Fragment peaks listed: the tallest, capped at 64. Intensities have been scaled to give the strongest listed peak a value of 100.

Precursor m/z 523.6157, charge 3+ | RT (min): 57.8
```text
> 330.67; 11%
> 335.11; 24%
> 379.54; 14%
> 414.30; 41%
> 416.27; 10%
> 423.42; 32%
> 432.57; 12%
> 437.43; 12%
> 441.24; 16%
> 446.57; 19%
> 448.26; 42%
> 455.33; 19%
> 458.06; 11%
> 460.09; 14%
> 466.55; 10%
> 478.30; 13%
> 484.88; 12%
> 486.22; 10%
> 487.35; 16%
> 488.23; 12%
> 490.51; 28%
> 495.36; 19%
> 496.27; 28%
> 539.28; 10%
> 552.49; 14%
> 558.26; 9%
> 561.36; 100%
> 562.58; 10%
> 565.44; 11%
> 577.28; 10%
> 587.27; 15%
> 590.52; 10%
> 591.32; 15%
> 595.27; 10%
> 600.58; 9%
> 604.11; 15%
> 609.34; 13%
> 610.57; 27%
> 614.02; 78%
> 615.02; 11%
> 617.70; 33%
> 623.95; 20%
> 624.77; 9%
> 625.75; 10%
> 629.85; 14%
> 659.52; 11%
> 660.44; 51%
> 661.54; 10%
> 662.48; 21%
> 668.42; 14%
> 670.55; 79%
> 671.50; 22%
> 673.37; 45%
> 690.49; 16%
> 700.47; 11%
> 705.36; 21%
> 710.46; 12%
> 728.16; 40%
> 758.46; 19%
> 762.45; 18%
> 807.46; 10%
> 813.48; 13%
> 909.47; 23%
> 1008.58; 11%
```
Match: KENEGFGFVILTSK
Confidence: 99%
Modified residues: none | Molecular formula: C72H113N17O22 | Matched intensity: 29% | Cleavages seen: 8 of 13 | Measured neutral mass: 1567.825 Da
Marked peaks: y3 (335.11); y4 (448.26); b8(2+) (455.33); b5 (558.26); y5 (561.36); b11(2+) (617.70); y6 (660.44); y6 iso1 (661.54); b12(2+) (668.42); b6 (705.36); b7 (762.45); y7 (807.46); b8 (909.47); b9 (1008.58)

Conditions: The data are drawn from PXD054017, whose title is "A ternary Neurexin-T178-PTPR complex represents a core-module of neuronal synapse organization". The study's record names Mus musculus and Rattus norvegicus. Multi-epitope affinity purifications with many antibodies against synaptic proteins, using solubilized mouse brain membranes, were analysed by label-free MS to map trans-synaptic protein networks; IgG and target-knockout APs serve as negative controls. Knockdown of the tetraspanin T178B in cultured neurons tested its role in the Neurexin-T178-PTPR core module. Conditions of this sample: material: brain membrane fraction; treatment: affinity purification with anti-RTN4R; method: Orbitrap Elite, CID top10. Digest: trypsin. Expect fragment mass errors of up to 0.5 m/z.